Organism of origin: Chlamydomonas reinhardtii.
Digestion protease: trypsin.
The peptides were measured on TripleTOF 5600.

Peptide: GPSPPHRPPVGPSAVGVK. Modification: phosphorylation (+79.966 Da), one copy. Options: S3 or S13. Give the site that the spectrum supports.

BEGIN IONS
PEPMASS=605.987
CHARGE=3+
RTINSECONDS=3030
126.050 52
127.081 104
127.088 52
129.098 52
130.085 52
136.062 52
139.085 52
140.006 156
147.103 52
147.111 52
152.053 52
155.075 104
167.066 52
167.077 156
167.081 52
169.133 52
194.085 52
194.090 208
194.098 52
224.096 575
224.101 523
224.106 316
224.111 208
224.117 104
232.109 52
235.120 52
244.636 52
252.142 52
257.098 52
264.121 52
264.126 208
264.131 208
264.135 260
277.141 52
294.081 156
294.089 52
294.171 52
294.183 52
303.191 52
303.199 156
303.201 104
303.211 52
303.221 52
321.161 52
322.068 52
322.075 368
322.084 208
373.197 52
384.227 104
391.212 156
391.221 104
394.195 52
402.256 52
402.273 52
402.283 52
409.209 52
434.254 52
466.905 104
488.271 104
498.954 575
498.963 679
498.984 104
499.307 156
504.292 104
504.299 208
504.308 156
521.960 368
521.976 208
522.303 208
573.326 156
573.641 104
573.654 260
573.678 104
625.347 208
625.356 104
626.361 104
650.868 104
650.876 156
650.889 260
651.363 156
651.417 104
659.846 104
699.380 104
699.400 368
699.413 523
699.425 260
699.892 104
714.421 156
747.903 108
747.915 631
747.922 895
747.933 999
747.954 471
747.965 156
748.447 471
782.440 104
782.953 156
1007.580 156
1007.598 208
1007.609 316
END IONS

Evidence: b3 at 322.084, y14(2+) at 699.400 and y15(2+) at 747.933. Fits S3. Does not fit S13. The modified site is S3, giving GPS(ph)PPHRPPVGPSAVGVK.

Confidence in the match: very high, 99%
Identified fragments: 147.111 is y1 | 303.201 is y3 | 402.273 is y4 | 714.421 is y8 | 1007.580 is y11 | 504.299 is y11(2+) | 650.876 is y13(2+) | 699.400 is y14(2+) | 747.933 is y15(2+) | 498.954 is y15(3+) | 322.084 is b3 | 130.085 is y1-NH3 | 782.440 is y16-H3PO4(2+) | 224.101 is b3-H3PO4 | 321.161 is b4-H3PO4 | 127.088 is a2 | 294.081 is a3 | 573.326 is parent-H3PO4(3+) | 294.183 is int(PPV) | 391.221 is int(PHR) | 488.271 is int(PPHR)